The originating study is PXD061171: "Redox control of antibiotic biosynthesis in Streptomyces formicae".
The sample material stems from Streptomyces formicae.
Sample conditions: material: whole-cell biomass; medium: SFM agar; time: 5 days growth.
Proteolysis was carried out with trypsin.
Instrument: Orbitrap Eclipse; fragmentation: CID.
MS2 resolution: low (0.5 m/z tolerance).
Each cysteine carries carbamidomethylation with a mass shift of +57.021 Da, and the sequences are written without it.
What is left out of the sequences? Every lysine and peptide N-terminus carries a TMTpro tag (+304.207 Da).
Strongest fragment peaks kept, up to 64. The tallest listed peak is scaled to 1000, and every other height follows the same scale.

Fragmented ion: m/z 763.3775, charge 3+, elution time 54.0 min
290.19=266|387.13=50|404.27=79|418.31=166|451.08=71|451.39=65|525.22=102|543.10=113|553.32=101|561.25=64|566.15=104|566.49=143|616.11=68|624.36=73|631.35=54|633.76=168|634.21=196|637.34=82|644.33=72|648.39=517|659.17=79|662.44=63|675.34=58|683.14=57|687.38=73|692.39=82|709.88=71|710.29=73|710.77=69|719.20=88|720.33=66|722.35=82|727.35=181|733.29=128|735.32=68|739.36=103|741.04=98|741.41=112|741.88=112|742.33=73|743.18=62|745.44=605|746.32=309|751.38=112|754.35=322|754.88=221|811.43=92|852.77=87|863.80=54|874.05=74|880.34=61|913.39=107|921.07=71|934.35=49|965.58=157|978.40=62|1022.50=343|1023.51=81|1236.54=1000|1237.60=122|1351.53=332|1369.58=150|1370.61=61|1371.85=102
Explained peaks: {"1022.50": "b7", "634.21": "y10^2+", "418.31": "b1", "566.49": "y2", "739.36": "b12^2+", "811.43": "y5", "637.34": "y3", "1023.51": "b7 M+1", "451.39": "y1", "631.35": "b4"}
Peptide call: IGGVDM[Oxidation]EPGDGESSADK
Certainty: very likely, 90%
PTMs: oxidation on M6
Precursor error: -1.2 ppm
Explained intensity: 15%
Cleavages seen: 7 of 16